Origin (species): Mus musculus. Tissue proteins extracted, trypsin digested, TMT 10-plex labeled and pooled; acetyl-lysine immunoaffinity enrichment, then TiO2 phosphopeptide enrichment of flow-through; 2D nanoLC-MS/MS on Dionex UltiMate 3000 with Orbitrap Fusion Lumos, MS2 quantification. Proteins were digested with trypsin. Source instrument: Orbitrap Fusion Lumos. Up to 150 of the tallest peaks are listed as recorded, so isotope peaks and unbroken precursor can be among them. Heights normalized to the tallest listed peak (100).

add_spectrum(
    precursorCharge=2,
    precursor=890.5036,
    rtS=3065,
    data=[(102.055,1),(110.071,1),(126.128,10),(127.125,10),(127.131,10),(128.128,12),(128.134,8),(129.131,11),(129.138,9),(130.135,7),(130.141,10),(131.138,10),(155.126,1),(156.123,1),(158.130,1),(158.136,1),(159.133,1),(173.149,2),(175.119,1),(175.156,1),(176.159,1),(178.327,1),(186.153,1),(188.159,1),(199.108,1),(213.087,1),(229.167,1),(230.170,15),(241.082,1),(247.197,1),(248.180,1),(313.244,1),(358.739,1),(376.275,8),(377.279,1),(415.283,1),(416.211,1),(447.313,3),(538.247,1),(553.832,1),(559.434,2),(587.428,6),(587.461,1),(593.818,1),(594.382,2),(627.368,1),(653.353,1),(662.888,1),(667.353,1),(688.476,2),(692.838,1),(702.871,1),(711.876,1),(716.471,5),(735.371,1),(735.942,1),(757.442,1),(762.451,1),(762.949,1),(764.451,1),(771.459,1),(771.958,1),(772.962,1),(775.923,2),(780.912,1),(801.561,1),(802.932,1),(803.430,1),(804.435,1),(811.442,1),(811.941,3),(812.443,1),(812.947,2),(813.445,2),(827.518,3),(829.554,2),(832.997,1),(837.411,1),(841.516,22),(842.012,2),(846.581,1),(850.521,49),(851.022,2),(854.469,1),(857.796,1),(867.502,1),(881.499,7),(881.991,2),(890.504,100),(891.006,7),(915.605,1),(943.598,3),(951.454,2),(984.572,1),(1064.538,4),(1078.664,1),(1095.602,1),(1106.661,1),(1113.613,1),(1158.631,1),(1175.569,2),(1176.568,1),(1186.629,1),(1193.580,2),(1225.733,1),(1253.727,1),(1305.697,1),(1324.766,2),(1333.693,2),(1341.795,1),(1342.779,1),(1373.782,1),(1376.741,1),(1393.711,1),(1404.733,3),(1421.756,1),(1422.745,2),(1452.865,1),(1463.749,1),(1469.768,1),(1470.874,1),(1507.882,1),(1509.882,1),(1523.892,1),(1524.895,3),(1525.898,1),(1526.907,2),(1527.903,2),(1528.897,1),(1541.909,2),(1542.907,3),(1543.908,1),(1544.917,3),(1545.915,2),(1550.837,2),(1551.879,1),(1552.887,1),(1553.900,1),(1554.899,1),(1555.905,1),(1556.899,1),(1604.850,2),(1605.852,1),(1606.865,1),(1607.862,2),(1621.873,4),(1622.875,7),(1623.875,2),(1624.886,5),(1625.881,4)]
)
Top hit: [TMT6plex]-K[TMT6plex]ELNY[Phospho]FAK[TMT6plex]
Est. probability: 99%
Molecular formula: C72[13C]12H134N14[15N]3O22P; Calculated monoisotopic mass: 1778.9941 Da; Error: -0.8 ppm; Bond coverage: 7 of 7; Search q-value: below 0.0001; From protein: Phosphoglycerate kinase 1 (Pgk1, P09411); Protein positions: 192-199; Organism: Mus musculus; Precursor neutral mass: 1778.993 Da; Residues whose order the peaks leave open: none
What each peak is:
prec^2	890.504
prec-H3PO4^2	841.516
whole tag	230.170
reporter	128.128
reporter	129.131
reporter	130.141
reporter	131.138
reporter	127.131
reporter	126.128
reporter	127.125
reporter	129.138
reporter	128.134
y1	376.275
reporter	130.135
prec-H2O^2	881.499
prec^2 iso1	891.006
b1	587.428
b2	716.471
y6	1064.538
y2	447.313
b7	1404.733
b4	943.598
b3	829.554
y7-H2O	1175.569
b6	1333.693
prec-H3PO4^2 iso1	842.012
y5	951.454
a1	559.434
y3	594.382
y7	1193.580
a2	688.476
b5	1186.629
y4	837.411
a6	1305.697
a3	801.561
b6^2	667.353
a5	1158.631
b7^2	702.871
b5^2	593.818
a7	1376.741
y7-H2O iso1	1176.568
a4	915.605
y1 iso1	377.279
immonium E	102.055